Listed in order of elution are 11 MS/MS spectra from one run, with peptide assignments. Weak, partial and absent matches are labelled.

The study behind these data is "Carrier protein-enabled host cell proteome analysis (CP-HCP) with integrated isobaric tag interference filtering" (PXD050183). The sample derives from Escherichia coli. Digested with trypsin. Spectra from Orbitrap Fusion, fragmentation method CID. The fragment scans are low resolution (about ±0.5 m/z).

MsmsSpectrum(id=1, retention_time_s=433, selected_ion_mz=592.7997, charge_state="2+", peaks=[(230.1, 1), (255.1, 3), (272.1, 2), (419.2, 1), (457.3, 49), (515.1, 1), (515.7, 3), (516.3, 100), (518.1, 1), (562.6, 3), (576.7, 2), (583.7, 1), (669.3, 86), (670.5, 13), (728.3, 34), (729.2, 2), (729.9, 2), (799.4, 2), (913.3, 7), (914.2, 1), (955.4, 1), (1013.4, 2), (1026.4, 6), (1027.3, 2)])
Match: (tmt)-GGGDPDANPR
Confidence: probable
Fragment ions:
y2 +PR	272.1
y4 +AN	457.3
y6 +PD	669.3
b4	516.3
b6 +PD	728.3
b7 +A	799.4
b8 +N	913.3
y2-NH3	255.1
y6 isotope	670.5
b6 isotope	729.2
b8 isotope	914.2

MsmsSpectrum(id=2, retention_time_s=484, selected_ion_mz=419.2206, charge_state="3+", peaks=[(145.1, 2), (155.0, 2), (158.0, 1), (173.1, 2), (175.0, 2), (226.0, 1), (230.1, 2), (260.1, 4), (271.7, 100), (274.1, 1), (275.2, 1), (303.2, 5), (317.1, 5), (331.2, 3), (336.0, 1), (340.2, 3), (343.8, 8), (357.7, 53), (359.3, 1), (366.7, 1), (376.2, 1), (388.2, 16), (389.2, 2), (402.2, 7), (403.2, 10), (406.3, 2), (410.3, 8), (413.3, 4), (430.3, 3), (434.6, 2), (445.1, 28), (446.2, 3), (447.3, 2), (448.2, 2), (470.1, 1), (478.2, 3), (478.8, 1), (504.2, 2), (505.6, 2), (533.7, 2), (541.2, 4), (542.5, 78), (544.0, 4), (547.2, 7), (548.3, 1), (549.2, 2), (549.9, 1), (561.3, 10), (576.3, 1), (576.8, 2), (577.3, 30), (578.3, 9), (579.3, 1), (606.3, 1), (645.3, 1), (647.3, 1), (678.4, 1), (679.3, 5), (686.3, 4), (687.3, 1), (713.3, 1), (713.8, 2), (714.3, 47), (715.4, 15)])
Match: (tmt)-SMEHPGAAAR
Confidence: secure
Fragment ions:
y4	388.2
y5 +G	445.1
y6 +P	542.5
y6++	271.7
y7 +H	679.3
y7++	340.2
b2 +(tmt)-SM	448.2
b3 +E	577.3
b4 +H	714.3
b4++	357.7
b5++ +P	406.3
b9++	541.2
b2-H2O	430.3
a3	549.2
a4	686.3
y4 isotope	389.2
y5 isotope	446.2
b3 isotope	578.3
b4 isotope	715.4

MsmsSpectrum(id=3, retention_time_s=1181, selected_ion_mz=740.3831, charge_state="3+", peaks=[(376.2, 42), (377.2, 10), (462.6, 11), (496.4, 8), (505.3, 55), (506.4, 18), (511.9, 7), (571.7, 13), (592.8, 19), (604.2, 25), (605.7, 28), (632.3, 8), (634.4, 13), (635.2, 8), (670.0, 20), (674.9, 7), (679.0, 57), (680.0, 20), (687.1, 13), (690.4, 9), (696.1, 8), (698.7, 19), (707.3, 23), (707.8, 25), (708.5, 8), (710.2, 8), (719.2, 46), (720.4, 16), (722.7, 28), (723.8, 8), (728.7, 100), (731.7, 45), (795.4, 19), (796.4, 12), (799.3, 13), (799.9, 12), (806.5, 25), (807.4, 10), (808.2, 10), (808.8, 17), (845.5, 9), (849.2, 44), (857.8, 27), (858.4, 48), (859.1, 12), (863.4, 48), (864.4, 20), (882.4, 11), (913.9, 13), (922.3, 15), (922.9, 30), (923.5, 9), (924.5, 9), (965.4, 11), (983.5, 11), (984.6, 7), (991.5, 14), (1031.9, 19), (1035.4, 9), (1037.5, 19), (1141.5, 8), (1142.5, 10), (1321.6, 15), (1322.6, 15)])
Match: (tmt)-AMLSYSTGTSGAGSDVEK(tmt)
Confidence: secure
Fragment ions:
y1 +K(tmt)	376.2
y2 +E	505.3
y3 +V	604.2
y5 +SD	806.5
y6 +G	863.4
y8 +GA	991.5
y8++	496.4
b4	632.3
b5 +Y	795.4
b6 +S	882.4
b7 +T	983.5
b9 +GT	1141.5
b12++ +SGA	679.0
b13++ +G	707.8
b15++ +SD	808.8
b16++ +V	858.4
b17++ +E	922.9
b7-H2O	965.4
b11-H2O++	634.4
b15-H2O++	799.3
y1 isotope	377.2
y2 isotope	506.4
b5 isotope	796.4
y5 isotope	807.4
b7 isotope	984.6

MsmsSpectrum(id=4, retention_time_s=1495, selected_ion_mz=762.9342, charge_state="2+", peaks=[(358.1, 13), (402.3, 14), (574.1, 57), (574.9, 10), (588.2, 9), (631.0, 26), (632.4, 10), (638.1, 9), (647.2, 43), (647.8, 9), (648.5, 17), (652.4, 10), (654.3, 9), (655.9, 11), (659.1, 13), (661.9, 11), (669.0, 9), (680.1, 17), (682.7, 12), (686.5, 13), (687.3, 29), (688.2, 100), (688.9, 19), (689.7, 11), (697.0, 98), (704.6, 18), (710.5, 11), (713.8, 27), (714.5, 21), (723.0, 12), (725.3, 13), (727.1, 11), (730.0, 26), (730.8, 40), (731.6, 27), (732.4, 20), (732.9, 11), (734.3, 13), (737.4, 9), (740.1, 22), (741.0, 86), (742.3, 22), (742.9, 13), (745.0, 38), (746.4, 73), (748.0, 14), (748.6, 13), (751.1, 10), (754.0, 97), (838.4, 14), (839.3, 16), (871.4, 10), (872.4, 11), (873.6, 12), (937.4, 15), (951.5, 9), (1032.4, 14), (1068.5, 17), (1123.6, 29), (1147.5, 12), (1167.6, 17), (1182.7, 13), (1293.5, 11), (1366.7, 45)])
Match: (tmt)-QVMHIIGDVAGR
Confidence: secure
Fragment ions:
y4	402.3
y6 +GD	574.1
y7 +I	687.3
y9 +HI	937.4
y10 +M	1068.5
y11 +V	1167.6
b1 +(tmt)-Q	358.1
b3 +VM	588.2
b4 +H	725.3
b5 +I	838.4
b6 +I	951.5
b8 +GD	1123.6
precursor-H2O++	754.0

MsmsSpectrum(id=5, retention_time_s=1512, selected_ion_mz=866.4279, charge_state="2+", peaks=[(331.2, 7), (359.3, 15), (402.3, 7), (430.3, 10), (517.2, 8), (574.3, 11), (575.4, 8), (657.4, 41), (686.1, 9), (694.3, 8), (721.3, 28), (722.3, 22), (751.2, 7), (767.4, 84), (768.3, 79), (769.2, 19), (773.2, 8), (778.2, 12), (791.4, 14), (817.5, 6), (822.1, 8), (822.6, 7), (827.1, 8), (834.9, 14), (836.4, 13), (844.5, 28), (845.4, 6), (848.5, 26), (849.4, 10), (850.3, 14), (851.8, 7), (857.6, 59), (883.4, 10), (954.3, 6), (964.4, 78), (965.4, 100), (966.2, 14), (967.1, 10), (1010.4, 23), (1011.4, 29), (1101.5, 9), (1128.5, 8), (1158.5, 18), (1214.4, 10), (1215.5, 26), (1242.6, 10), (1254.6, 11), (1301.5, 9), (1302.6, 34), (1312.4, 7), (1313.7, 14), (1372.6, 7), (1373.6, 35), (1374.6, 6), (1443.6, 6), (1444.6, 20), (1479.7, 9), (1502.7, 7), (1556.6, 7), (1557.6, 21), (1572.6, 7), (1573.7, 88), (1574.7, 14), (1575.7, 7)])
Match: (tmt)-EASGFGADYN(deam)AMIR
Confidence: uncertain
Fragment ions:
y7	883.4
y8 +A	954.3
y9 +G	1011.4
y10 +F	1158.5
y11 +G	1215.5
y12 +S	1302.6
y13 +A	1373.6
b1 +(tmt)-E	359.3
b2 +A	430.3
b3 +S	517.2
b4 +G	574.3
b5 +F	721.3
b6 +G	778.2
b8 +AD	964.4
b10 +YN(deam)	1242.6
b11 +A	1313.7
b12 +M	1444.6
b13 +I	1557.6
y6-NH3	751.2
a1	331.2
precursor-H2O++	857.6
y13 isotope	1374.6

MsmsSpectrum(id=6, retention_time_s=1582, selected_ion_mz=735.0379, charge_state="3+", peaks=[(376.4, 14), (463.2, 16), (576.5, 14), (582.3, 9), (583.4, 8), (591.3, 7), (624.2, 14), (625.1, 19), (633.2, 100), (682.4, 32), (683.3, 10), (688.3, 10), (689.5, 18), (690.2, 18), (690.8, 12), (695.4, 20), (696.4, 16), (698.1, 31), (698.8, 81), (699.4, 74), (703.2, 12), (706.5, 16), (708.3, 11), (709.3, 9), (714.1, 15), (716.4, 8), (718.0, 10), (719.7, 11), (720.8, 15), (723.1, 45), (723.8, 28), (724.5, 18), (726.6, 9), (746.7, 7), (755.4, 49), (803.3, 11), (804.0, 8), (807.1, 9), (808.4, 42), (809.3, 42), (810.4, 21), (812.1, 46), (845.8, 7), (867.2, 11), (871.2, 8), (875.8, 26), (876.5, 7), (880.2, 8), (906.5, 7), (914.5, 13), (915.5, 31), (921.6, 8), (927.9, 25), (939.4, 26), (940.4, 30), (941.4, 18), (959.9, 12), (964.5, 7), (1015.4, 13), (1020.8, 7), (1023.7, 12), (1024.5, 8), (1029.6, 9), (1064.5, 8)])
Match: AAPDVQLLMNDSQNDQSK(tmt)
Confidence: secure
Fragment ions:
y1 +K(tmt)	376.4
y2 +S	463.2
y3 +Q	591.3
y4 +D	706.5
y9++	633.2
y10++ +M	698.8
y13++ +QLL	875.8
b6	582.3
b7 +L	695.4
b8 +L	808.4
b9 +M	939.4
b15++	807.1
b16++ +Q	871.2
b17++ +S	914.5
y4-H2O	688.3

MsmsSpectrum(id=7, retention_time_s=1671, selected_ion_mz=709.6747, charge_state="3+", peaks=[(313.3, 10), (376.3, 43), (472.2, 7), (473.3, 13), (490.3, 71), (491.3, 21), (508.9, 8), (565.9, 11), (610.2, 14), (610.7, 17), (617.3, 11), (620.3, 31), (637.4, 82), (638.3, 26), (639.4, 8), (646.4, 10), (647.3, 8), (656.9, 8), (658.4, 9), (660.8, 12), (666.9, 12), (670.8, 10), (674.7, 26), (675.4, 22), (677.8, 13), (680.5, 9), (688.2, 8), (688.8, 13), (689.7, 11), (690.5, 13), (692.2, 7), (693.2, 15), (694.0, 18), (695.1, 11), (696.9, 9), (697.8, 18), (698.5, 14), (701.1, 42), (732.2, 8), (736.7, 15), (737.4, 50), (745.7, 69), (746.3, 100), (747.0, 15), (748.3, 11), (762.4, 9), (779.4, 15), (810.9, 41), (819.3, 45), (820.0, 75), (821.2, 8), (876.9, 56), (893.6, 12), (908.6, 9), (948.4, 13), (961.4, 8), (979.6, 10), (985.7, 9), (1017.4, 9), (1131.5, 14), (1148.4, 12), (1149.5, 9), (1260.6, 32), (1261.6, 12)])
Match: HMNADTDYSIAEAAFNK(tmt)
Confidence: probable
Fragment ions:
y1 +K(tmt)	376.3
y2 +N	490.3
y3 +F	637.4
y5 +AA	779.4
y6 +E	908.6
y7 +A	979.6
b8	948.4
b10 +SI	1148.4
b11++ +A	610.7
b12++ +E	674.7
b14++ +AA	746.3
b15++ +F	819.3
y2-H2O	472.2
y2-NH3	473.3
y4-H2O	690.5
y5-NH3	762.4
b9-H2O	1017.4
b10-H2O++	565.9
y2 isotope	491.3
y3 isotope	638.3
b10 isotope	1149.5

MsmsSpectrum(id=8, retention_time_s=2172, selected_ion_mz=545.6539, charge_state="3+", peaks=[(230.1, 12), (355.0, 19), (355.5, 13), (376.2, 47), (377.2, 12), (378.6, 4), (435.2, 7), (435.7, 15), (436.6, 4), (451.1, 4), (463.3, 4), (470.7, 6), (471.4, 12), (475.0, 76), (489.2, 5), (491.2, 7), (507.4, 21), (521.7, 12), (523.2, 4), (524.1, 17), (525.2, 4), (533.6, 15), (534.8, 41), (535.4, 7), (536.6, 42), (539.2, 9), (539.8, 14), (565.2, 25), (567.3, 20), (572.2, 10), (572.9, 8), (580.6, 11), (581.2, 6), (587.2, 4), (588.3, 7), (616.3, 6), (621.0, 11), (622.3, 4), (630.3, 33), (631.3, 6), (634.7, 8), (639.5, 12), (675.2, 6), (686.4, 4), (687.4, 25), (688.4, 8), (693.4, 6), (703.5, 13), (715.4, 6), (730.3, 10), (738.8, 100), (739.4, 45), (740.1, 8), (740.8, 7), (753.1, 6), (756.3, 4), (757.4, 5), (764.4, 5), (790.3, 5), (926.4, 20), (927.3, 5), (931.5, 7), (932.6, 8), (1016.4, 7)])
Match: unassigned

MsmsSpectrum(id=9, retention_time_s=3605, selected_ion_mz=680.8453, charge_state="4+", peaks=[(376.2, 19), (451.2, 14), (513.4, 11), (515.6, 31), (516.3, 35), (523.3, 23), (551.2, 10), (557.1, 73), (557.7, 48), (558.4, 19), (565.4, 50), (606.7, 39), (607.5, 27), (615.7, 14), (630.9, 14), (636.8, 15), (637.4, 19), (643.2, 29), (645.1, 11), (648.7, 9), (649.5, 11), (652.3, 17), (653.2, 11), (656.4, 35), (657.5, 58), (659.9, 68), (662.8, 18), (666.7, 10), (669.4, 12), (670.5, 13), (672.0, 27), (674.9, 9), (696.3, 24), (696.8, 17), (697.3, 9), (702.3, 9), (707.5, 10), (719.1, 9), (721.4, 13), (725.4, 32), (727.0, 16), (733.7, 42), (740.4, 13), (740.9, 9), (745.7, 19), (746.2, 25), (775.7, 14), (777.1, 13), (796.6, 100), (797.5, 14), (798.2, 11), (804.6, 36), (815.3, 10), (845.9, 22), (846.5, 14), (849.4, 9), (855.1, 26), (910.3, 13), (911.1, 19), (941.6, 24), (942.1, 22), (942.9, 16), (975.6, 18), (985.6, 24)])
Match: (tmt)-LYHEEEVTVYDPQDVEFK(tmt) with a sodium ion in place of a proton (+21.982 Da) (unlocalised)
Confidence: probable
Fragment ions:
y1 +K(tmt)	376.2
y2 +F	523.3
y3 +E	652.3
y9++	696.3
y11++ +TV	796.6
y12++ +V	845.9
b6++	515.6
b7++ +V	565.4
b11++	804.6
b14++ +PQD(na)	985.6
b9-H2O++	656.4

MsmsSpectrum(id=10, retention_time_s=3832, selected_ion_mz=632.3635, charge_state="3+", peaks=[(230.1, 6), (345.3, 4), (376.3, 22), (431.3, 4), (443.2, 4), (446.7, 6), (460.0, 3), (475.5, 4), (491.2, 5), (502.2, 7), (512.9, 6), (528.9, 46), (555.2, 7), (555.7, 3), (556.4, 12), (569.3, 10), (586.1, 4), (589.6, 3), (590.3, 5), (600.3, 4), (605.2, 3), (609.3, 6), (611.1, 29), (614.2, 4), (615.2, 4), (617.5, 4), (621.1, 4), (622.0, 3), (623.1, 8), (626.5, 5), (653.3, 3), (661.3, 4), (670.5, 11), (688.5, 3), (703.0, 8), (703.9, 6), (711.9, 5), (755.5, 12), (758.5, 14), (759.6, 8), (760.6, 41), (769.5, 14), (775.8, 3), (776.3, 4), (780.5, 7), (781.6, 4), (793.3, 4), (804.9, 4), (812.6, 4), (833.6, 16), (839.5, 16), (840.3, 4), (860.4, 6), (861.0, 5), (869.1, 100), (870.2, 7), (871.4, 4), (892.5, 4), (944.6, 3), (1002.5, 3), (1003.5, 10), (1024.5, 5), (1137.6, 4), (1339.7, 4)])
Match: no reliable match

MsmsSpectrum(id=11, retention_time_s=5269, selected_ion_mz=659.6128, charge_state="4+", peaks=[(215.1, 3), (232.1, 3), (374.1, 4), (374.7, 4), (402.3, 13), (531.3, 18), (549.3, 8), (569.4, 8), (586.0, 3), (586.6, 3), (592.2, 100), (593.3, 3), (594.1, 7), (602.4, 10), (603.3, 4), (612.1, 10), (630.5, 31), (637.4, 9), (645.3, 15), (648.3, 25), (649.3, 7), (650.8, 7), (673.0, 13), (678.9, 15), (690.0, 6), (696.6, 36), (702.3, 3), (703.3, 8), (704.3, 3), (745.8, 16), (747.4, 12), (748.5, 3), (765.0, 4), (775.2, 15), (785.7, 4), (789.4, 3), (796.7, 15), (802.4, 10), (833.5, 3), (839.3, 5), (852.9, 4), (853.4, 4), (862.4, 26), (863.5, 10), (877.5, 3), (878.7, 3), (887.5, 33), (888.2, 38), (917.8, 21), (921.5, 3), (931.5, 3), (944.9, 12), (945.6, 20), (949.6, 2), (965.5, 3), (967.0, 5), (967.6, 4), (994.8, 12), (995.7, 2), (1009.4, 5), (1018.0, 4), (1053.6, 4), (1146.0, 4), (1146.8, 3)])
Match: (tmt)-ATFVVDPQGIIQAIEVTAEGIGR plus a sodium ion in place of a proton (+21.982 Da), site not determined
Confidence: probable
Fragment ions:
y2 +GR	232.1
y5 +EGI	531.3
y6 +A	602.4
y7 +T	703.3
y8 +V	802.4
y11++ +AIE(na)	569.4
y13++ +IQ	690.0
y15++ +GI	775.2
y17++ +PQ	887.5
y18++ +D	944.9
y19++ +V	994.8
b3 +(tmt)-ATF	549.3
b4 +V	648.3
b5 +V	747.4
b6 +D	862.4
b13++	785.7
b15++ +IE(na)	917.8
b16++ +V	967.0
b20++	1146.0
y2-NH3	215.1
a7	931.5
y4 or b2	402.3
y6 isotope	603.3
b4 isotope	649.3
y7 isotope	704.3
b5 isotope	748.5
b6 isotope	863.5